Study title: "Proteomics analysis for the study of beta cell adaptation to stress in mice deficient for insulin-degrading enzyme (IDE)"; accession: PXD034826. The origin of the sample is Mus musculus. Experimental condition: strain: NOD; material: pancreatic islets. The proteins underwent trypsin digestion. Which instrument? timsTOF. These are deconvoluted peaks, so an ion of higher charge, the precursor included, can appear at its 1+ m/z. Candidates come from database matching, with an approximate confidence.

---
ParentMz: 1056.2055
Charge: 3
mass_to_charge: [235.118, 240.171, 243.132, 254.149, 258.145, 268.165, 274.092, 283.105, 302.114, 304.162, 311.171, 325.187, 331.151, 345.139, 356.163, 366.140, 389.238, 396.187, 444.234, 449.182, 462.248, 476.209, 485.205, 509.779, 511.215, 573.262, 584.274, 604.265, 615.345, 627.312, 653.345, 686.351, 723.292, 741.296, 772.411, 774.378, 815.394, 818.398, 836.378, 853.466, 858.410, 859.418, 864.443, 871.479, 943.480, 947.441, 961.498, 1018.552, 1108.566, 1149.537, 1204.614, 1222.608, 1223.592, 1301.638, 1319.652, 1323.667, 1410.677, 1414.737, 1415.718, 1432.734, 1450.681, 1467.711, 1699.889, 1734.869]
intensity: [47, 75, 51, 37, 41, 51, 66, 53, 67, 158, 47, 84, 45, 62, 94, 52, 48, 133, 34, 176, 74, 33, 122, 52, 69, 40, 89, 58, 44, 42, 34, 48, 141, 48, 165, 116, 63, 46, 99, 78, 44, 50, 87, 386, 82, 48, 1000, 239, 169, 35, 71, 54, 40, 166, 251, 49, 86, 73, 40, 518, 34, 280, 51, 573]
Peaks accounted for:
mz,ion
961.498,y8
1734.869,y16
1432.734,b12
871.479,b8
1467.711,y13
1319.652,b11
1018.552,b9
449.182,internal FWD
1108.566,y9
1301.638,b11-18
772.411,b7
864.443,y7
1410.677,y12
325.187,internal PNI
943.480,y8-18
853.466,b8-18
462.248,b4
1414.737,b12-18
1204.614,b10
302.114,internal WD
1222.608,y10
509.779,b9^2+
268.165,internal LPG
1699.889,b15
243.132,internal LE
859.418,y16-17^2+
1323.667,y11
686.351,internal PPNTYL
389.238,y3
235.118,b2
311.171,internal PNV
331.151,b3-18
258.145,y2-18
1415.718,b12-17
1450.681,y13-17
444.234,b4-18
653.345,y5
Top candidate: HPNIPNVVFWDLPGIGSTNFPPNTYLEK [99%]
Modifications: none
Elemental formula: C149H216N36O41
Monoisotopic mass: 3165.5924 Da
Matched intensity: 74%
Bond coverage: 17 of 27
Species: Mus musculus
Observed mass: 3165.595 Da